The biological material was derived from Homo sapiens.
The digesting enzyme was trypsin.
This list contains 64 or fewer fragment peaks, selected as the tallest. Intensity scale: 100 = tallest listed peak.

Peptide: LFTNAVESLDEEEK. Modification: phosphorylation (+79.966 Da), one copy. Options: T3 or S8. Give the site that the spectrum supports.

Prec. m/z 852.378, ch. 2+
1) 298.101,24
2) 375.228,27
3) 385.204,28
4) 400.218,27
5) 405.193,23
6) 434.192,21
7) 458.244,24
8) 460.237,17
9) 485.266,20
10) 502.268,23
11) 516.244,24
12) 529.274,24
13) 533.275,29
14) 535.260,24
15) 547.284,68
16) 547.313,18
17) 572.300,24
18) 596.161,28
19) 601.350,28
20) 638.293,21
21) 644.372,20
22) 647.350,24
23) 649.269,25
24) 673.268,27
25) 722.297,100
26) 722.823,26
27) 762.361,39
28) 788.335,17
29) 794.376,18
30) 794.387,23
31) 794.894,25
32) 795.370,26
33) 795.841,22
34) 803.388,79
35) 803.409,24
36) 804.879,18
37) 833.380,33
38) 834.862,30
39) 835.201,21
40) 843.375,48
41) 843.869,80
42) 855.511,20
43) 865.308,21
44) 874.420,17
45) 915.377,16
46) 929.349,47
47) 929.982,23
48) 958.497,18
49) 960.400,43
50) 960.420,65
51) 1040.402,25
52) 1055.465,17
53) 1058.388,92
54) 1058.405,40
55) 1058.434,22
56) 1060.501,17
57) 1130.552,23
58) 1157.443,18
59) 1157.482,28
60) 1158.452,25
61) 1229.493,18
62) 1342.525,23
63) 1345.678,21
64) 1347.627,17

For b_5 at 547.284, y_7 at 929.349 and y_8 at 1058.388, S8 gives a match and placement on T3 gives none. The site is S8, that is, LFTNAVES[Phospho]LDEEEK.

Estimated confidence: firm, 99%
Marked peaks: 405.193 [y_3], 458.244 [b_4-H2O], 529.274 [b_5-H2O], 547.284 [b_5], 649.269 [y_5], 722.297 [y_12 2+], 762.361 [y_6], 795.841 [y_13 2+], 803.388 [precursor-H3PO4 2+], 843.375 [precursor-H2O 2+], 843.869 [precursor-NH3 2+], 929.349 [y_7], 960.420 [y_8-H3PO4], 1040.402 [y_8-H2O], 1055.465 [b_9], 1058.388 [y_8], 1157.443 [y_9], 1158.452 [y_9 isotope], 1342.525 [y_11]